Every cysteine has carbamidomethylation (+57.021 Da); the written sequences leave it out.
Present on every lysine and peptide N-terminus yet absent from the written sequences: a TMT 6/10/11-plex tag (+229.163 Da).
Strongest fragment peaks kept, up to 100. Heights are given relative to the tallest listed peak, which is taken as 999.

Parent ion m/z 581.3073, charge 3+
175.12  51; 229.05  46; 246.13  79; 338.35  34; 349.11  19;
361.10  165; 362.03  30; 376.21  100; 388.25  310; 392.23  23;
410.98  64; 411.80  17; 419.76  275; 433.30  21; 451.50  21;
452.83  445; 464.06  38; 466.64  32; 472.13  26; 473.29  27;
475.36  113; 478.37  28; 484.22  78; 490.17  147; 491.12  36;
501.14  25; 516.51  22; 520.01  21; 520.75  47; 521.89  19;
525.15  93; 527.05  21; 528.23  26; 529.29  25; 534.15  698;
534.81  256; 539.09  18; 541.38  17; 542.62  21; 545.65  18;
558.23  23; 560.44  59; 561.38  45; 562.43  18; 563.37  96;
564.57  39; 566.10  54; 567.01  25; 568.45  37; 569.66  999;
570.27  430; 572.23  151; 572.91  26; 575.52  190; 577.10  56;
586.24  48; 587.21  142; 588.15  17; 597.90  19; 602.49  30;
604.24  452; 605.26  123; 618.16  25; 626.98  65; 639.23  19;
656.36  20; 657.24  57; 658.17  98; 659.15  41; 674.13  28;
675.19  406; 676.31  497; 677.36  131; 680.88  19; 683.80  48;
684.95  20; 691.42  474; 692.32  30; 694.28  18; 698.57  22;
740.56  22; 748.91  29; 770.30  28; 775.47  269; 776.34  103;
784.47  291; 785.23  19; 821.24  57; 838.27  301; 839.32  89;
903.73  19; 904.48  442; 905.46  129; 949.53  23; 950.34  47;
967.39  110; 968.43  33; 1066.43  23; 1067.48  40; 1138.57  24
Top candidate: YALVVEYANEDAR, very likely
Error: +6.6 ppm
Matched intensity: 74%
Cleavages seen: 9 of 12
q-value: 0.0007
From protein: Laminin subunit alpha-5 (LAMA5, O15230)
Protein positions: 1109-1121
Order taken from the database: Y1-V4
Annotated peaks: [(175.12, "y1 +R"), (246.13, "y2 +A"), (361.10, "y3 +D"), (490.17, "y4 +E"), (604.24, "y5 +N"), (838.27, "y7 +YA"), (419.76, "y7++"), (967.39, "y8 +E"), (484.22, "y8++"), (1066.43, "y9 +V"), (676.31, "b4"), (775.47, "b5 +V"), (388.25, "b5++"), (904.48, "b6 +E"), (452.83, "b6++"), (1067.48, "b7 +Y"), (1138.57, "b8 +A"), (569.66, "b8++"), (691.42, "b10++ +NE"), (748.91, "b11++ +D"), (784.47, "b12++ +A"), (229.05, "y2-NH3"), (472.13, "y4-H2O"), (586.24, "y5-H2O"), (587.21, "y5-NH3"), (657.24, "y6-H2O"), (950.34, "y8-NH3"), (475.36, "y8-H2O++"), (534.15, "y9++ or b7++"), (675.19, "y6 or y12++"), (575.52, "p-H2O+++"), (362.03, "y3 isotope"), (491.12, "y4 isotope"), (588.15, "y5-NH3 isotope"), (605.26, "y5 isotope"), (677.36, "b4 isotope"), (776.34, "b5 isotope"), (839.32, "y7 isotope"), (905.46, "b6 isotope"), (968.43, "y8 isotope")]

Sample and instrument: Species of origin: Homo sapiens. The proteins were cleaved with trypsin. The fragmentation method was CID, and the measurements were made on Orbitrap Fusion. Low-resolution MS/MS; allow 0.5 m/z on fragment masses.